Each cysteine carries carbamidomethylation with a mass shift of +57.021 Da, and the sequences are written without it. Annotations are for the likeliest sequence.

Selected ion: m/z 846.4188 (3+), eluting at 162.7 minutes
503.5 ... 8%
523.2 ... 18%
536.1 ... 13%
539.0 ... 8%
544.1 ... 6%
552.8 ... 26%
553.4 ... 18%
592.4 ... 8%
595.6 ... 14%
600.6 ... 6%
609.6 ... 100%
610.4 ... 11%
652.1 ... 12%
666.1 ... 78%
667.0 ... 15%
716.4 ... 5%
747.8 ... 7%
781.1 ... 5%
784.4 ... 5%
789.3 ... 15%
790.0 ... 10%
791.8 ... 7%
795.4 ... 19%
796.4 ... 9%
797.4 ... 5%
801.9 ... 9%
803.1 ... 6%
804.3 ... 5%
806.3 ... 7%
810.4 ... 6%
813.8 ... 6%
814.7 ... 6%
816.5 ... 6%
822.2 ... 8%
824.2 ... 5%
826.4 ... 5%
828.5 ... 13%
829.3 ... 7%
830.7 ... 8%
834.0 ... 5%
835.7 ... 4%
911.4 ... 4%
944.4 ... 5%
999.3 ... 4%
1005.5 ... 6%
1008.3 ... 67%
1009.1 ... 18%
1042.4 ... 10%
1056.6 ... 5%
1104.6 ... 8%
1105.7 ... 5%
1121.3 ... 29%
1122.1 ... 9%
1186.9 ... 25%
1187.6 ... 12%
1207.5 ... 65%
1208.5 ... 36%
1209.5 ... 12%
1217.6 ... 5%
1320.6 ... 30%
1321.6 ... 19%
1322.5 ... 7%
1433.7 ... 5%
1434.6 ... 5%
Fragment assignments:
- 523.2: y4
- 1207.5: y10
- 1320.6: y11
- 1433.7: y12
- 795.4: b6
- 1005.5: b8
- 503.5: b8 2+
- 1104.6: b9
- 552.8: b9 2+
- 1217.6: b10
- 609.6: b10 2+
- 666.1: b11 2+
- 1008.3: b17 2+
- 1056.6: b18 2+
- 1121.3: b19 2+
- 1186.9: b20 2+
- 796.4: b6 M+1
- 1105.7: b9 M+1
- 1208.5: y10 M+1
- 1321.6: y11 M+1
- 1434.6: y12 M+1
Ranking:
#1 SERQFFPIVIIPTNDEQPEMF	confident
PTMs: none | Precursor error: +1.5 ppm | Intensity explained: 61% | Protein match: FRAS1-related extracellular matrix protein 2 (FREM2, Q5SZK8) | Location: 1174-1194

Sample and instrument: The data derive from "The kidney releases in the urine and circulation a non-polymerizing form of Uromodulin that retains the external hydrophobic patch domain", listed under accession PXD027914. Derived from Homo sapiens. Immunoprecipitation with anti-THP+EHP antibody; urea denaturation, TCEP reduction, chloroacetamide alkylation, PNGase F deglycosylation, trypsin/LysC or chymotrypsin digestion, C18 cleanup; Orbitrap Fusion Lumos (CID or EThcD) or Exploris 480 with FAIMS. Conditions of this sample: method: Orbitrap Fusion Lumos, chymotrypsin digest, CID. The protease here was chymotrypsin. Precursors were fragmented using CID. Fragment tolerance: 0.5 m/z.